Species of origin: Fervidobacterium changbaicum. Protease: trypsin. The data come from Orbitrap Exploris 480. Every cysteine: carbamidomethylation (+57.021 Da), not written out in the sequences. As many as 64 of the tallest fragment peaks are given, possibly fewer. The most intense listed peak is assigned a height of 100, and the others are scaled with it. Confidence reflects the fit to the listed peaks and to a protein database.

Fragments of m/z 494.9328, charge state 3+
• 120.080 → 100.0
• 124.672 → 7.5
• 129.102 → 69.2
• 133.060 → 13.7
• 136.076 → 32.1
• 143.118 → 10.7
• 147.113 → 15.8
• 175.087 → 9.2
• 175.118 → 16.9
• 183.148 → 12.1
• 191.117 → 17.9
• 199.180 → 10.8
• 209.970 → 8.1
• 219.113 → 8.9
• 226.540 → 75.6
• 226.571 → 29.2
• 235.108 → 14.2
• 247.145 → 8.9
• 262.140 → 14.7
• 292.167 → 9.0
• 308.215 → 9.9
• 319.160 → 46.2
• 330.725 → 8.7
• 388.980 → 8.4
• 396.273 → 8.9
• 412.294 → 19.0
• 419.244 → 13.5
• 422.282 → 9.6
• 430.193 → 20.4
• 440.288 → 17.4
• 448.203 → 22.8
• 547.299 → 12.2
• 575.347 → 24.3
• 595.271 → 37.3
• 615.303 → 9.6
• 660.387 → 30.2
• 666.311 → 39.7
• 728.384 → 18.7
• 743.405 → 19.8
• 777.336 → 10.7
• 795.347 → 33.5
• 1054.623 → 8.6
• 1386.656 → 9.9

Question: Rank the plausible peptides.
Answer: YKLGLIEAFEGDK
Assignment confidence: high, 95%
Other candidates: YKLGIIEAFEGDK, very low, 5%
The I/L forms fit the peaks equally well.

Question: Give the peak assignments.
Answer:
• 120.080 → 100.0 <Imm-F>
• 124.672 → 7.5 <unassigned>
• 129.102 → 69.2 <y1-H2O>
• 133.060 → 13.7 <unassigned>
• 136.076 → 32.1 <Imm-Y>
• 143.118 → 10.7 <unassigned>
• 147.113 → 15.8 <y1>
• 175.087 → 9.2 <unassigned>
• 175.118 → 16.9 <unassigned>
• 183.148 → 12.1 <unassigned>
• 191.117 → 17.9 <int(AF-CO)>
• 199.180 → 10.8 <unassigned>
• 209.970 → 8.1 <unassigned>
• 219.113 → 8.9 <int(AF)>
• 226.540 → 75.6 <unassigned>
• 226.571 → 29.2 <unassigned>
• 235.108 → 14.2 <unassigned>
• 247.145 → 8.9 <unassigned>
• 262.140 → 14.7 <y2>
• 292.167 → 9.0 <b2>
• 308.215 → 9.9 <unassigned>
• 319.160 → 46.2 <y3>
• 330.725 → 8.7 <unassigned>
• 388.980 → 8.4 <unassigned>
• 396.273 → 8.9 <unassigned>
• 412.294 → 19.0 <unassigned>
• 419.244 → 13.5 <unassigned>
• 422.282 → 9.6 <unassigned>
• 430.193 → 20.4 <y4-H2O>
• 440.288 → 17.4 <unassigned>
• 448.203 → 22.8 <y4>
• 547.299 → 12.2 <unassigned>
• 575.347 → 24.3 <b5>
• 595.271 → 37.3 <y5>
• 615.303 → 9.6 <unassigned>
• 660.387 → 30.2 <unassigned>
• 666.311 → 39.7 <y6>
• 728.384 → 18.7 <unassigned>
• 743.405 → 19.8 <unassigned>
• 777.336 → 10.7 <y7-H2O>
• 795.347 → 33.5 <y7>
• 1054.623 → 8.6 <unassigned>
• 1386.656 → 9.9 <unassigned>

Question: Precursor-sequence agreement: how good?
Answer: Computed m/z 494.9328, giving 0.0 ppm error.

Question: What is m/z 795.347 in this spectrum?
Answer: The signal at m/z 795.347 corresponds to y7, namely the last 7 residues (EAFEGDK), charge 1+.

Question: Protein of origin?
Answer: Zinc dependent phospholipase C (CBS1_01150, A0ABX5QPY7), residues 137 to 149.